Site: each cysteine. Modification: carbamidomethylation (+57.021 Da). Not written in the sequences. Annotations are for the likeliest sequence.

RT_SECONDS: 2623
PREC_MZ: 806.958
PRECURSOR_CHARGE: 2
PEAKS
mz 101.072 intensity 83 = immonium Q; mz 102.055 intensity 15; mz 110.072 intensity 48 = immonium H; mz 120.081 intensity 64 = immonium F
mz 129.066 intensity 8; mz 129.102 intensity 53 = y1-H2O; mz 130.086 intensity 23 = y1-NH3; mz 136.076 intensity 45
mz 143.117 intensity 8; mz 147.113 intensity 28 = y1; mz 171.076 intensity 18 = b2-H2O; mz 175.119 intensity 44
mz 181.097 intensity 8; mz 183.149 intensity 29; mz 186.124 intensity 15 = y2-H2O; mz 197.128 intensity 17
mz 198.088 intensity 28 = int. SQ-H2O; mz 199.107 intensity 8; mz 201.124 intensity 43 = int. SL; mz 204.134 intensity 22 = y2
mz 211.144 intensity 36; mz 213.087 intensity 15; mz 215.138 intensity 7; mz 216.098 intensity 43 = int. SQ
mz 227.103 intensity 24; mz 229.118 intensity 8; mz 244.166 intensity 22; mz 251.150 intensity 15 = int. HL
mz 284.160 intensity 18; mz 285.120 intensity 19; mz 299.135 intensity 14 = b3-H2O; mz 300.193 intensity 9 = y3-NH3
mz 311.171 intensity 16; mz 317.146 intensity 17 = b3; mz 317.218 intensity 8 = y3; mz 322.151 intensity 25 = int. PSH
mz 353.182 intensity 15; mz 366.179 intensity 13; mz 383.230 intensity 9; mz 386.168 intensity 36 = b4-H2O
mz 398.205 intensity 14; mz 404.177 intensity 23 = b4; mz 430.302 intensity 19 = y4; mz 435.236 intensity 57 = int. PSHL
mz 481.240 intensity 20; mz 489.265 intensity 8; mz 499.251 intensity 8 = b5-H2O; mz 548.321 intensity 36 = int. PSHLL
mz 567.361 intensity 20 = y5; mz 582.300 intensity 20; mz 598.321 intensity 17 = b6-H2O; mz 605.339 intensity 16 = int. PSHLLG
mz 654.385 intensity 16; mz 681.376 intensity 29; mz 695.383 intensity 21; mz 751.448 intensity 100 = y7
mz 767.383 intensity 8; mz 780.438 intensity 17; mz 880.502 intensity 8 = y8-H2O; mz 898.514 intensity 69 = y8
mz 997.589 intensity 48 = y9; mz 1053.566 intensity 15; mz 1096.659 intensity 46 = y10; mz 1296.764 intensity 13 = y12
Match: TSQSLVVFPSHLLGK
Confidence: near certain, 99%
Lower-ranked matches: -
PTMs: none | Formula: C74H121N19O21 | Monoisotopic mass: 1611.8984 Da | Bonds covered: 11 of 14 | Organism: Homo sapiens

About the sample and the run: Taxon: Homo sapiens. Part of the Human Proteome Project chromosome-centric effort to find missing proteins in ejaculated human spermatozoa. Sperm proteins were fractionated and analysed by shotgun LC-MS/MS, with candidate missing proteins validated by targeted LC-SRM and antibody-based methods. The sample: material: ejaculated spermatozoa. The protein sample was treated with trypsin for digestion. For these spectra the fragmentation method was HCD.